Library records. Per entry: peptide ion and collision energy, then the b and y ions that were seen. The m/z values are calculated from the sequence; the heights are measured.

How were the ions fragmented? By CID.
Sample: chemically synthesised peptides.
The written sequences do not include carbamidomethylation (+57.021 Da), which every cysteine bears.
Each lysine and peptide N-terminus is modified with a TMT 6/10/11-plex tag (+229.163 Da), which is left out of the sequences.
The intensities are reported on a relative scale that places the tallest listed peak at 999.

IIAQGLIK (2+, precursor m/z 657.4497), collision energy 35
  343.254 <769> [b1]
  376.276 <659> [y1]
  456.338 <619> [b2]
  489.360 <420> [y2]
  527.375 <509> [b3]
  602.444 <130> [y3]
  659.465 <130> [y4]
  712.456 <210> [b5]
  787.524 <340> [y5]
  825.540 <410> [b6]
  858.561 <879> [y6]
  938.624 <410> [b7]
  971.645 <999> [y7]

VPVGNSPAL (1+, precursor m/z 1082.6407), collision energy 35
  329.239 <60> [b1]
  387.224 <10> [y4]
  426.291 <10> [b2]
  525.360 <90> [b3]
  558.288 <20> [y6]
  582.381 <30> [b4]
  657.357 <10> [y7]
  696.424 <160> [b5]
  754.409 <999> [y8]
  783.456 <400> [b6]
  951.546 <150> [b8]

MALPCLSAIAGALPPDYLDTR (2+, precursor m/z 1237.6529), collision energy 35
  361.211 <40> [b1]
  432.248 <170> [b2]
  545.332 <320> [b3]
  642.385 <30> [b4]
  644.830 <10> [y12 2+]
  667.341 <350> [y5]
  701.372 <50> [y13 2+]
  782.368 <70> [y6]
  802.415 <80> [b5]
  836.949 <10> [y16 2+]
  879.421 <60> [y7]
  915.499 <100> [b6]
  916.964 <60> [y17 2+]
  965.491 <20> [y18 2+]
  976.473 <999> [y8]
  1002.531 <110> [b7]
  1057.551 <20> [y20 2+]
  1073.568 <200> [b8]
  1089.557 <160> [y9]
  1160.595 <70> [y10]
  1186.653 <310> [b9]
  1217.616 <130> [y11]
  1257.690 <160> [b10]
  1288.653 <220> [y12]
  1314.711 <100> [b11]
  1385.748 <350> [b12]
  1401.737 <110> [y13]
  1472.774 <70> [y14]
  1498.832 <619> [b13]
  1559.806 <100> [y15]
  1595.885 <10> [b14]
  1672.891 <20> [y16]
  1807.965 <70> [b16]
  1832.921 <20> [y17]
  1929.974 <360> [y18]

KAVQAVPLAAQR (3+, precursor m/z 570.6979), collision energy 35
  175.119 <40> [y1]
  294.218 <70> [b1 2+]
  328.198 <60> [y6 2+]
  329.736 <160> [b2 2+]
  374.215 <20> [y3]
  379.270 <300> [b3 2+]
  443.300 <559> [b4 2+]
  445.252 <80> [y4]
  478.818 <899> [b5 2+]
  526.814 <10> [y10 2+]
  528.352 <849> [b6 2+]
  558.336 <70> [y5]
  562.333 <50> [y11 2+]
  576.879 <20> [b7 2+]
  587.428 <20> [b1]
  633.421 <160> [b8 2+]
  655.389 <999> [y6]
  658.465 <20> [b2]
  668.939 <160> [b9 2+]
  704.458 <80> [b10 2+]
  754.457 <110> [y7]
  757.534 <30> [b3]
  768.487 <100> [b11 2+]
  825.494 <120> [y8]
  885.592 <20> [b4]
  953.553 <120> [y9]
  956.629 <40> [b5]
  1052.621 <20> [y10]
  1055.698 <100> [b6]
  1123.658 <20> [y11]

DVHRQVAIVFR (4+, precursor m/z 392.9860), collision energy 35
  175.119 <30> [y1]
  211.132 <50> [y3 2+]
  267.674 <40> [y4 2+]
  289.166 <30> [b5 3+]
  291.166 <10> [b3 2+]
  322.187 <460> [y2]
  345.197 <390> [b1]
  345.868 <909> [b7 3+]
  375.893 <80> [y9 3+]
  383.563 <170> [b8 3+]
  408.916 <999> [y10 3+]
  416.756 <30> [y7 2+]
  421.256 <430> [y3]
  433.246 <50> [b5 2+]
  444.266 <20> [b2]
  482.780 <160> [b6 2+]
  494.806 <70> [y8 2+]
  518.298 <849> [b7 2+]
  534.340 <260> [y4]
  563.336 <30> [y9 2+]
  574.841 <370> [b8 2+]
  605.377 <40> [y5]
  624.375 <20> [b9 2+]

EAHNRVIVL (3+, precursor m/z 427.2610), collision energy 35
  132.102 <50> [y1]
  231.170 <60> [y2]
  284.158 <50> [b3 2+]
  341.180 <130> [b4 2+]
  359.213 <50> [b1]
  419.230 <30> [b5 2+]
  461.285 <60> [y8 2+]
  468.764 <120> [b6 2+]
  525.306 <719> [b7 2+]
  567.309 <20> [b3]
  574.841 <999> [b8 2+]
  713.467 <40> [y6]

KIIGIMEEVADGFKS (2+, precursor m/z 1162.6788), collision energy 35
  463.308 <90> [y2]
  587.428 <360> [b1]
  605.811 <60> [y9 2+]
  610.376 <40> [y3]
  622.396 <20> [b7 2+]
  667.398 <999> [y4]
  671.332 <10> [y10 2+]
  686.917 <70> [b8 2+]
  700.512 <240> [b2]
  736.452 <30> [b9 2+]
  771.970 <20> [b10 2+]
  782.425 <120> [y5]
  812.926 <30> [y13 2+]
  813.596 <240> [b3]
  829.484 <90> [b11 2+]
  853.462 <220> [y6]
  857.994 <40> [b12 2+]
  869.468 <20> [y14 2+]
  870.618 <180> [b4]
  931.529 <20> [b13 2+]
  952.530 <130> [y7]
  983.702 <250> [b5]
  1081.573 <130> [y8]
  1110.157 <839> [b14 2+]
  1114.742 <140> [b6]
  1210.615 <80> [y9]
  1243.785 <190> [b7]
  1341.656 <220> [y10]
  1372.827 <240> [b8]
  1454.740 <50> [y11]
  1471.896 <160> [b9]
  1511.761 <270> [y12]
  1542.933 <110> [b10]
  1624.845 <160> [y13]
  1657.960 <969> [b11]
  1714.981 <40> [b12]
  1737.929 <120> [y14]
  1862.050 <70> [b13]

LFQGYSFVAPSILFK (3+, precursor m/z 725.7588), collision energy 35
  343.254 <29> [b1]
  375.260 <29> [y4 2+]
  376.276 <558> [y1]
  467.302 <470> [y6 2+]
  490.323 <29> [b2]
  502.821 <162> [y7 2+]
  523.344 <999> [y2]
  552.355 <29> [y8 2+]
  618.381 <88> [b3]
  625.889 <73> [y9 2+]
  636.428 <778> [y3]
  669.405 <147> [y10 2+]
  675.403 <118> [b4]
  749.512 <44> [y4]
  750.937 <29> [y11 2+]
  779.448 <15> [y12 2+]
  836.544 <29> [y5]
  838.466 <73> [b5]
  917.011 <44> [y14 2+]
  925.498 <29> [b6]
  933.597 <544> [y6]
  1004.634 <103> [y7]
  1072.567 <59> [b7]
  1103.703 <29> [y8]
  1171.635 <206> [b8]
  1242.672 <323> [b9]

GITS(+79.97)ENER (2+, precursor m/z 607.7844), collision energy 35
  175.119 <170> [y1]
  274.127 <20> [y4 2+]
  287.192 <120> [b1]
  304.162 <180> [y2]
  357.626 <20> [y5 2+]
  400.276 <260> [b2]
  408.150 <60> [y6 2+]
  418.204 <539> [y3]
  464.692 <40> [y7 2+]
  501.323 <160> [b3]
  547.247 <999> [y4]
  668.322 <50> [b4]
  714.245 <80> [y5]
  797.364 <140> [b5]
  815.293 <150> [y6]
  911.407 <180> [b6]
  928.377 <370> [y7]
  1040.450 <320> [b7]